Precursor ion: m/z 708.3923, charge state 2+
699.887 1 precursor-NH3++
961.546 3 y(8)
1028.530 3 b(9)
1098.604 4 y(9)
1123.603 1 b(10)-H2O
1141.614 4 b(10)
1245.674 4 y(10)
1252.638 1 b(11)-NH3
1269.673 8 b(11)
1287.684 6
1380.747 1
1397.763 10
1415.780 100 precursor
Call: GLFHSDRSKLQK
Confidence: very high, 99%
Molecular formula: C62H102N20O18
Explained intensity: 89%
Backbone bonds with an ion: 6 of 11
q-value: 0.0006
Source protein: Polyhomeotic-like protein 2 (PHC2, Q8IXK0)
Protein positions: 678-689
Taxon: Homo sapiens

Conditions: Sampled organism(s): Homo sapiens. Sample details: strain: ECN90 beta-cell line; material: pancreatic beta cells; treatment: interferon-alpha; fraction: odd HPLC fractions pool. The peptides were not produced by a protease digestion step. The instrument was Q Exactive HF.